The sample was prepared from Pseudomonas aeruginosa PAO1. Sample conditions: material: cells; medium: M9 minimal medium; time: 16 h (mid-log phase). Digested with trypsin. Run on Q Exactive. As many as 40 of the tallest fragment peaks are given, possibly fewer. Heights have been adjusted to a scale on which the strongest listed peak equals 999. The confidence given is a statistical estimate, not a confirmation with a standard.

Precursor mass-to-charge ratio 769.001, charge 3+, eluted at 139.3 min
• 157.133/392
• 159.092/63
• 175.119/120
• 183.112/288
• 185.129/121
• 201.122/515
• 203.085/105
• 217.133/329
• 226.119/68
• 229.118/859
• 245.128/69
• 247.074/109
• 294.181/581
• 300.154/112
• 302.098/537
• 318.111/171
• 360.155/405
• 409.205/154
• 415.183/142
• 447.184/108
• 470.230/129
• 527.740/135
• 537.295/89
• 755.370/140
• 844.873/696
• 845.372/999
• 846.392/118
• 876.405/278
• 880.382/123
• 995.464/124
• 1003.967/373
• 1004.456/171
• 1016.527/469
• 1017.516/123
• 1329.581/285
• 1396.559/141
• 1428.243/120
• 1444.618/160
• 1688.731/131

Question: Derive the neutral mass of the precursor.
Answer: The m/z less the proton mass (1.00728), all multiplied by 3, is 2303.981 Da.

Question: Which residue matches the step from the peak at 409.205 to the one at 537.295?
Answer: It works out to 128.090, which fits lysine (K) (residue mass 128.095).

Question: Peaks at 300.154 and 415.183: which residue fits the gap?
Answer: Here the gap is 115.029, a match for aspartate (D) with its residue mass of 115.027.

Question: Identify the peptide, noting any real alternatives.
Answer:
#1 LDADMAPFDSC[Carbamidomethyl]AQQSMKDFK, probability 0.99

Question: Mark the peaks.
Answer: a2 at 201.122, b2 at 229.118, y2 at 294.181, b3 at 300.154, int DAD at 302.098, int ADM at 318.111, int PFD at 360.155, y3 at 409.205, b4 at 415.183, int PFDS at 447.184, y4 at 537.295, y6 at 755.370, y14 2+ at 844.873, y14 2+ iso1 at 845.372, y15 2+ at 880.382, y11 at 1329.581, y12 at 1444.618, y14 at 1688.731

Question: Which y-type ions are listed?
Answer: y2, y3, y4, y6, y11, y12, y14 and y15.

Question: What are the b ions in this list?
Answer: b2, b3 and b4.

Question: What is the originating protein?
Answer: Probable sugar-binding periplasmic protein (PA3190, Q9HZ48), residues 344 to 363.

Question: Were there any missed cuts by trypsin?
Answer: The missed-cleavage count is 1, with no cut after K17.